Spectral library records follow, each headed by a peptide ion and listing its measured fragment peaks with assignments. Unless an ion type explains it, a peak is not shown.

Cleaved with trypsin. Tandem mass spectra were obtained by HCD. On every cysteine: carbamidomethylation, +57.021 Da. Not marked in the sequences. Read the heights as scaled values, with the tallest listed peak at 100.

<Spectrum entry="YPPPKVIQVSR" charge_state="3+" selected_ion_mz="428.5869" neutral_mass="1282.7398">
<masses>136.076 158.092 175.119 233.128 325.223 361.218 463.792 489.278 512.317 602.361 701.429 829.522 926.576</masses>
<heights>100 7 25 11 8 8 16 13 14 16 20 11 16</heights>
<ion>"immonium Y" "y1-NH3" "y1" "a2" "internal PKV" "y3" "y8^2+" "y4" "y9^2+" "y5" "y6" "y7" "y8"</ion>
</Spectrum>
Confidence in the match: almost certain, 99%

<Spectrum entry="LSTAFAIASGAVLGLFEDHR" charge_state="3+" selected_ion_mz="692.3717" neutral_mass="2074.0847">
<masses>145.097 157.134 158.092 173.092 173.128 175.119 183.113 185.128 191.118 201.123 216.098 219.113 284.161 287.136 290.150 312.178 315.167 320.160 427.204 703.316 816.401 873.421 986.507 1085.580 1213.631 1300.665 1371.696</masses>
<heights>7 16 7 10 15 46 10 15 12 16 19 25 18 13 12 100 7 9 7 14 7 38 26 8 8 10 12</heights>
<ion>"internal TA-CO" "internal AI-CO" "y1-NH3" "internal TA" "a2" "y1" "b2-H2O" "internal AI" "internal AF-CO" "b2" "internal ASG" "internal AF" "b3-H2O" "internal ASGA" "internal AFA" "y2" "internal SGAV" "internal TAF" "y3" "y5" "y6" "y7" "y8" "y9" "y11" "y12" "y13"</ion>
</Spectrum>
Confidence in the match: almost certain, 99%